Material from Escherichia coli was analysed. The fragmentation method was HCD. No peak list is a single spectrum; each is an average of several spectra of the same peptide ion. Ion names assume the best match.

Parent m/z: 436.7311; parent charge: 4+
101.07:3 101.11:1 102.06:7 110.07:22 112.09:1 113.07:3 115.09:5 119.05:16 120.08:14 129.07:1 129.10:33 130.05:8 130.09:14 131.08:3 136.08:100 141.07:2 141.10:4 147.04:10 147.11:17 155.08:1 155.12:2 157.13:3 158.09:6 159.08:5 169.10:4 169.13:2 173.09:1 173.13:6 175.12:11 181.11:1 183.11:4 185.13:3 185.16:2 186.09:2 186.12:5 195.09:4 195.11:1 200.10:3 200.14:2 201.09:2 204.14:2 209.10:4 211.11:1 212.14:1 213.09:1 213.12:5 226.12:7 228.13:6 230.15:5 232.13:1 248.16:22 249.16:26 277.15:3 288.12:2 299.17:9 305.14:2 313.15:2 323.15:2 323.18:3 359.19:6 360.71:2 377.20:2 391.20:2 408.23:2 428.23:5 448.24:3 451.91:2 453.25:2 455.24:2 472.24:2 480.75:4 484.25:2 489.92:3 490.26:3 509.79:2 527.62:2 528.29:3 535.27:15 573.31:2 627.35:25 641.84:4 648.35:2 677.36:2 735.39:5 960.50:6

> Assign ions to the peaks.
- y1, 147.11
- y2, 248.16
- y3, 377.20
- y4, 448.24
- y5, 535.27
- y6, 648.35
- y7, 735.39
- y9, 960.50
- y9^2, 480.75
- y11^2, 573.31
- y12^2, 641.84
- y12^3, 428.23
- y13^2, 677.36
- y13^3, 451.91
- y14^3, 489.92
- y15^3, 527.62
- b2, 277.15
- y1-H2O, 129.10
- y1-NH3, 130.09
- y2-H2O, 230.15
- y3-H2O, 359.19
- y9-NH3^2, 472.24
- a2, 249.16
- internal SA-CO, 131.08
- internal SA-H2O, 141.07
- internal NA-CO, 158.09
- internal SA, 159.08
- internal AE-CO, 173.09
- internal AH-CO, 181.11
- internal NA, 186.09
- internal GK, 186.12
- internal HG, 195.09
- internal IN-CO, 200.14
- internal AE, 201.09
- internal AH, 209.10
- internal PQ, 226.12
- internal IN, 228.13
- internal SAE, 288.12
- internal INA, 299.17
- internal PQS, 313.15
- internal NAH, 323.15
- internal HGK, 323.18
- Q immonium, 101.07
- K immonium, 101.11
- E immonium, 102.06
- H immonium, 110.07
- Y immonium, 136.08
- y14^3 isotope, 490.26

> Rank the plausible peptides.
YINAHGKPQSISAETK, near certain

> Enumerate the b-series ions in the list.
b2.

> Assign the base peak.
The ion Y immonium accounts for m/z 136.08: the immonium ion of tyrosine.

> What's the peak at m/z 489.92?
The signal at m/z 489.92 is annotated y14^3: the last 14 residues (NAHGKPQSISAETK), charge 3+.

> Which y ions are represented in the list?
y1, y2, y3, y4, y5, y6, y7, y9, y11, y12, y13, y14 and y15.